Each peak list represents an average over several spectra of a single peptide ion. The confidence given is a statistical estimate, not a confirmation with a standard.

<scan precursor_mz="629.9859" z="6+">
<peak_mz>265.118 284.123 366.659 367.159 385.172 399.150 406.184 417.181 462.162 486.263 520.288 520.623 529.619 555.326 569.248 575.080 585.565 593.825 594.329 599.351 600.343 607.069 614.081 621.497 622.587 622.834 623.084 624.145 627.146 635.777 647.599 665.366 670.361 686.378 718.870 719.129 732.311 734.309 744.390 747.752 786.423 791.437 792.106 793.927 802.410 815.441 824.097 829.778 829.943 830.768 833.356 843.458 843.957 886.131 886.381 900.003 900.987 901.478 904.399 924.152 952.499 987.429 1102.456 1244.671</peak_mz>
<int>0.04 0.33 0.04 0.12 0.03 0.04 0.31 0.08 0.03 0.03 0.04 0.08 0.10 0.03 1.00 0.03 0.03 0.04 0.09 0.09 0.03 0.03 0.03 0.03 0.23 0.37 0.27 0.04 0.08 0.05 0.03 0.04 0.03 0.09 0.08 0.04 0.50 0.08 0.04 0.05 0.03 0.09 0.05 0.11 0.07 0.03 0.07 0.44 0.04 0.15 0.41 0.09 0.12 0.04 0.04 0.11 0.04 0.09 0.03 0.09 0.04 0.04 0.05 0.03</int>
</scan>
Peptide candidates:
#1 DRLTISKDTSKNQVVLKVTNMDPADTATYYC(+57.02)AR (prob. 0.99)
Modifications: carbamidomethylation on C31; Elemental formula: C160H264N46O55S2; Explained intensity: 65%; Backbone bonds with an ion: 16 of 32; Order not fixed by the main ion series: D1-T4, K7-Q13, K17-N20, P23-D25, C31-R33
Ion assignments:
406.184 → y3
569.248 → y4
732.311 → y5
366.659 → y5^2
833.356 → y6
417.181 → y6^2
904.399 → y7
486.263 → b4
599.351 → b5
686.378 → b6
744.390 → b13^2
793.927 → b14^2
529.619 → b14^3
843.458 → b15^2
900.003 → b16^2
600.343 → b16^3
747.752 → b20^3
791.437 → b21^3
829.778 → b22^3
924.152 → b25^3
886.381 → y7-H2O
987.429 → y8-H2O
1102.456 → y9-H2O
635.777 → y11-H2O^2
627.146 → precursor-NH3^6
265.118 → int(TY)
284.123 → int(DPA)
385.172 → int(PADT)
399.150 → int(DPAD)
462.162 → int(TNMD)
843.957 → b15^2 iso1

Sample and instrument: For these spectra the fragmentation method was HCD.